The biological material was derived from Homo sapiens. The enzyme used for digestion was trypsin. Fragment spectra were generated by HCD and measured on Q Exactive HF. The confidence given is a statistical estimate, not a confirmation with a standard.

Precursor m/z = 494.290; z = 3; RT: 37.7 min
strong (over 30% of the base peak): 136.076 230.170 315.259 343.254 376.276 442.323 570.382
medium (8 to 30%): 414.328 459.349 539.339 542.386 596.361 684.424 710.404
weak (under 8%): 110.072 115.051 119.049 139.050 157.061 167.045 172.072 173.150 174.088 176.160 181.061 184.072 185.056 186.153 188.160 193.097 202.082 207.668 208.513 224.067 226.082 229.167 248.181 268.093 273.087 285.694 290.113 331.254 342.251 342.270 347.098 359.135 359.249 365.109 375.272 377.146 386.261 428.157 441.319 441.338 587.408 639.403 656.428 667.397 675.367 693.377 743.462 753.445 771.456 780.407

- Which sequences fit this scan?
  1. [TMT6plex]-IVQNSNGYK[TMT6plex] - high, 99%

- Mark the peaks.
  y1 at 376.276 | y2 at 539.339 | y3 at 596.361 | y4 at 710.404 | b1 at 343.254 | b2 at 442.323 | b3 at 570.382 | b4 at 684.424 | b5 at 771.456 | y1-NH3 at 359.249 | y4-NH3 at 693.377 | y5-NH3 at 780.407 | b4-NH3 at 667.397 | b5-H2O at 753.445 | a1 at 315.259 | a2 at 414.328 | a3 at 542.386 | a4 at 656.428 | a5 at 743.462 | int(NG) at 172.072 | int(NS-CO) at 174.088 | int(NS-H2O) at 184.072 | int(NS) at 202.082 | Imm-Y at 136.076 | tag ion at 230.170

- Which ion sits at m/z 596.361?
  The ion observed at m/z 596.361 is y3. It represents the last 3 residues (GYK), charge 1+.

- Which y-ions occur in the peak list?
  y1, y2, y3 and y4.